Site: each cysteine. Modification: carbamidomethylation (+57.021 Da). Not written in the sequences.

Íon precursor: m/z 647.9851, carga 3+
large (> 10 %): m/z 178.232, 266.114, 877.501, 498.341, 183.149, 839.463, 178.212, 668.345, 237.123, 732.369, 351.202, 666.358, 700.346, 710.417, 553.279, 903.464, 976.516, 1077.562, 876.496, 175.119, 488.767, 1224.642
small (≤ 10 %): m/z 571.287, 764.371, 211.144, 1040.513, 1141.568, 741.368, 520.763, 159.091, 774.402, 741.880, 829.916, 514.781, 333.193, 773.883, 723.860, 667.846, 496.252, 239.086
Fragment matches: y1 = 175.119 | y4 = 498.341 | y7 = 903.464 | y8 = 1040.513 | y8²⁺ = 520.763 | y9 = 1141.568 | y9²⁺ = 571.287 | y13²⁺ = 829.916 | y6-CH4SO = 710.417 | y7-CH4SO = 839.463 | y8-CH4SO = 976.516 | y8-CH4SO²⁺ = 488.767 | y9-CH4SO = 1077.562 | y10-CH4SO = 1224.642 | y11-NH3²⁺ = 700.346 | y12-H2O²⁺ = 764.371 | b3-H2O = 266.114
Peptide: EGPLEQFTHEM(ox)EPLLR
Assignment confidence: highly likely
Modified residues: oxidation on M11
Monoisotopic mass: 1940.9302 Da
Precursor mass error: +1.7 ppm
Matched intensity: 39%
Bond coverage: 6 of 15
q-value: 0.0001
Measured neutral mass: 1940.933 Da
Order not fixed by the main ion series: E1-P3, L4-F7, E10-E12, P13-L15

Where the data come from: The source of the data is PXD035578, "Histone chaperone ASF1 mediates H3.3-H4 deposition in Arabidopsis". The sample was sourced from Arabidopsis thaliana. Sample details: strain: Col-0; method: IP-MS, 140 min gradient, Orbitrap. The protease here was trypsin. The data were collected using HCD fragmentation.